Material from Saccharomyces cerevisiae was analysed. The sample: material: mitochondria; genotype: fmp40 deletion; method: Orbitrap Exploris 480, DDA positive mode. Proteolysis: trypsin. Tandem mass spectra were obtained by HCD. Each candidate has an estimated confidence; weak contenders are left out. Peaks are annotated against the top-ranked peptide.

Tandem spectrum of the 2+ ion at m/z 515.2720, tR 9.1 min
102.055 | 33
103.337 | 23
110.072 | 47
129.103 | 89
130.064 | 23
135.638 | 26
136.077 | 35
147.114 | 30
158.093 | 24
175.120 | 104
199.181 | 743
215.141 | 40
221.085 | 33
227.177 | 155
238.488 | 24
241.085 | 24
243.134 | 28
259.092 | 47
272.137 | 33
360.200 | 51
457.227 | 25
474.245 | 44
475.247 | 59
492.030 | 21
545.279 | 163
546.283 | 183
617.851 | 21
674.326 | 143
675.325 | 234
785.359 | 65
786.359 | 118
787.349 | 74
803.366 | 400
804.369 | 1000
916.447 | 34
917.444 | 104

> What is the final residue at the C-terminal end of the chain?
R, that is, arginine.

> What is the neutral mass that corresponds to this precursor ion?
The calculation (m/z − 1.00728) × 2 returns 1028.529 Da.

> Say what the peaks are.
102.055 (imm. E); 158.093 (y1-NH3); 175.120 (y1); 199.181 (a2); 215.141 (int IE-CO); 227.177 (b2); 241.085 (int EE-H2O); 243.134 (int IE); 259.092 (int EE); 272.137 (y2-NH3); 360.200 (y3); 474.245 (y4); 545.279 (y5); 674.326 (y6); 785.359 (y7-H2O); 803.366 (y7); 916.447 (y8)

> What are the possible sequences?
1. LIEEANANR: almost certain, 99%

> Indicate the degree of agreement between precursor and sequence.
The calculated m/z equals 515.2698; accordingly, the error equals +4.2 ppm.

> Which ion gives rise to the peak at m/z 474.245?
The peak at m/z 474.245 belongs to y4, i.e. the last 4 residues (NANR), charge 1+.

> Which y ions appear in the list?
y1, y3, y4, y5, y6, y7 and y8.

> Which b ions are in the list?
b2.